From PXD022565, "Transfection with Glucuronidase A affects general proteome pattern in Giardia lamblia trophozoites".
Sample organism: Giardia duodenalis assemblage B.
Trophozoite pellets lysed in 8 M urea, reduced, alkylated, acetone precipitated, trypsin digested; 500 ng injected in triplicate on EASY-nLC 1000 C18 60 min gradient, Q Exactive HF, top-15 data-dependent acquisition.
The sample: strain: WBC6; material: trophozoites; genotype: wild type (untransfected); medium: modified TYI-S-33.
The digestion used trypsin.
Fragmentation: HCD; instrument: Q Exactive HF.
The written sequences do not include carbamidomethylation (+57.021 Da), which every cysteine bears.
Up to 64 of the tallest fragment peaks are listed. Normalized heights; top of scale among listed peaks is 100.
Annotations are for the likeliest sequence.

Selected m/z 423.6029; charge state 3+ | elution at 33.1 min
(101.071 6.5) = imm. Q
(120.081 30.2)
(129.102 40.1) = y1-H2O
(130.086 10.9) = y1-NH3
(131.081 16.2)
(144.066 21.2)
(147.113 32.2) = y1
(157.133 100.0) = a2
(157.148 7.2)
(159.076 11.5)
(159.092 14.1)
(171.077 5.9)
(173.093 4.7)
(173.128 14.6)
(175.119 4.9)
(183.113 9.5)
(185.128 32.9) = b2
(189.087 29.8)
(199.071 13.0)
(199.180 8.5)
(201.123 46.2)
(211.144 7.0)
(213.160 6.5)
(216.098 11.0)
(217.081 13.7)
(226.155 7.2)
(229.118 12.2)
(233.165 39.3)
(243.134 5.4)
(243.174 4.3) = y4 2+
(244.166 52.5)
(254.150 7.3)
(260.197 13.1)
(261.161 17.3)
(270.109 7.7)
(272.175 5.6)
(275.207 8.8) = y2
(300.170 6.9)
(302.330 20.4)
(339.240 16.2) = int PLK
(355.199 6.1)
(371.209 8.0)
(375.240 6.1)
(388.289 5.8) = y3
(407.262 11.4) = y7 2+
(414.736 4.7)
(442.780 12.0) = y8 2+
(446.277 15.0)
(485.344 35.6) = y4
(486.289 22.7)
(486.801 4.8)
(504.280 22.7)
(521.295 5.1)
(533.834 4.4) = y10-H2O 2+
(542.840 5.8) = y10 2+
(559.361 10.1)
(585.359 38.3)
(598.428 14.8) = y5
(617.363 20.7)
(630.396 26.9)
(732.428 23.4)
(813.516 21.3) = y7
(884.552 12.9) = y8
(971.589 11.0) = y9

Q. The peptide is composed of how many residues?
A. Peptide length = 12 residues.

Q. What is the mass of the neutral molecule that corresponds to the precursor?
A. Mass (neutral) 1267.787 Da, computed as (m/z − 1.00728) × 3.

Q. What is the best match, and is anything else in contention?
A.
1) ALLSASQLPLKK [firm]

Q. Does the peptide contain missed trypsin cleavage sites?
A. Cleavage was missed after K11, for a total of 1.

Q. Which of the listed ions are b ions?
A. b2.

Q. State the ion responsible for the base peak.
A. The peak at m/z 157.133 is the ion a2, which here means the first 2 residues (AL), charge 1+, minus CO.

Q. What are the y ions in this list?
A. y1, y2, y3, y4, y5, y7, y8, y9 and y10.